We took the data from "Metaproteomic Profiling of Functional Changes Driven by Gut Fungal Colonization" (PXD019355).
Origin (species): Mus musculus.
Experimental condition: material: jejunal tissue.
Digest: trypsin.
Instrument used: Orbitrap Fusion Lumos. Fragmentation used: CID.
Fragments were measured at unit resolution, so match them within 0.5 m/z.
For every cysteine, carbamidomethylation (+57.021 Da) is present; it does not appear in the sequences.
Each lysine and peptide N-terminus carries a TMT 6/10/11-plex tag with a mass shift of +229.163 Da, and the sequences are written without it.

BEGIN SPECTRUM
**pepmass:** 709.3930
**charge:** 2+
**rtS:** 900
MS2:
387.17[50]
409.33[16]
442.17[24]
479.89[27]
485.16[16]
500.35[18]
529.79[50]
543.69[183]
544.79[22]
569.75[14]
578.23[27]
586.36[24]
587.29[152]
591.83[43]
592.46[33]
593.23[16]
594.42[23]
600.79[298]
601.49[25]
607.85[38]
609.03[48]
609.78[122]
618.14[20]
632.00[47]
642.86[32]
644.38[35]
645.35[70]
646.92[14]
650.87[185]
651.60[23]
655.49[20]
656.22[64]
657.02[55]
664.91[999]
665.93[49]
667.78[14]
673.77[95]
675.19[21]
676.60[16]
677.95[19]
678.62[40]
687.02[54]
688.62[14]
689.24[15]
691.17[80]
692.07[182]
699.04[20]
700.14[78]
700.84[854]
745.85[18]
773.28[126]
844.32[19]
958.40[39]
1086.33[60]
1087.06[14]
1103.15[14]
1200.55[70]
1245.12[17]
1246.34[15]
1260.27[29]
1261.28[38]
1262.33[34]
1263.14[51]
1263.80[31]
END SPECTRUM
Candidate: KGEANQNQA (confidence 99%)
PTMs: only the fixed ones
Calculated mass: 1416.7727 Da
Error: -0.9 ppm
Share of listed intensity explained: 41%
Bonds covered: 7 of 8
Protein's organism: Mus musculus
Measured neutral mass: 1416.771 Da
Specificity: one end was not made by the enzyme
Residues whose order the peaks leave open: A4-N5
Annotation:
- y6, 645.35
- b1, 587.29
- b2, 644.38
- b3, 773.28
- b5, 958.40
- b6, 1086.33
- b6^2, 543.69
- b7, 1200.55
- b7^2, 600.79
- b8^2, 664.91